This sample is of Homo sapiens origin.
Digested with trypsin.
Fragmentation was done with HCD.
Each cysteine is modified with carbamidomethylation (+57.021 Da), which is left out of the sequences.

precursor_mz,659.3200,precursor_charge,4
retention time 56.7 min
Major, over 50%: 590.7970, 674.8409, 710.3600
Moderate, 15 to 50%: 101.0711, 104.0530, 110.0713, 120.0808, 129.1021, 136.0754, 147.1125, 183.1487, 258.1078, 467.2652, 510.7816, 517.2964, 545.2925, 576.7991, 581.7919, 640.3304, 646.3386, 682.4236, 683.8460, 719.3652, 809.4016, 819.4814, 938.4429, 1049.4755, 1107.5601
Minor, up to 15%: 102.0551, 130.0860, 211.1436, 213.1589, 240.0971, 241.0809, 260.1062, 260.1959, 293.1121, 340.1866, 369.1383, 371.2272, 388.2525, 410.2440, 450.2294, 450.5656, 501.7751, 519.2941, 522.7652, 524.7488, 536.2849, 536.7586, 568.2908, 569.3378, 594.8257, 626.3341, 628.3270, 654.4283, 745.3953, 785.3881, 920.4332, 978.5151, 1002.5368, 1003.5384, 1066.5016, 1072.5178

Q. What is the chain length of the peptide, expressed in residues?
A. Number of residues: 22.

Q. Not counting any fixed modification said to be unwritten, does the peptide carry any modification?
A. No.

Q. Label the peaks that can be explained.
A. 147.1125 y1, 260.1959 y2, 388.2525 y3, 517.2964 y4, 646.3386 y5, 809.4016 y6, 938.4429 y7, 1066.5016 y8, 569.3378 b5, 682.4236 b6, 819.4814 b7, 410.2440 b7²⁺, 467.2652 b8²⁺, 510.7816 b9²⁺, 590.7970 b10²⁺, 640.3304 b11²⁺, 683.8460 b12²⁺, 719.3652 b13²⁺, 129.1021 y1-H2O, 130.0860 y1-NH3, 371.2272 y3-NH3, 628.3270 y5-H2O, 920.4332 y7-H2O, 1049.4755 y8-NH3, 524.7488 y8-H2O²⁺, 1002.5368 b9-H2O, 501.7751 b9-H2O²⁺, 581.7919 b10-H2O²⁺, 674.8409 b12-H2O²⁺, 710.3600 b13-H2O²⁺, 654.4283 a6, 240.0971 internal-QE-H2O, 258.1078 internal-QE, 260.1062 internal-CV, 293.1121 internal-EY, 101.0711 imm Q, 102.0551 imm E, 104.0530 imm M, 110.0713 imm H, 136.0754 imm Y

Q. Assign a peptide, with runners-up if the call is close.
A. RLGELIHNSCVSAMQEYEEQLK, near certain

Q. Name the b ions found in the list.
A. b5, b6, b7, b8, b9, b10, b11, b12 and b13.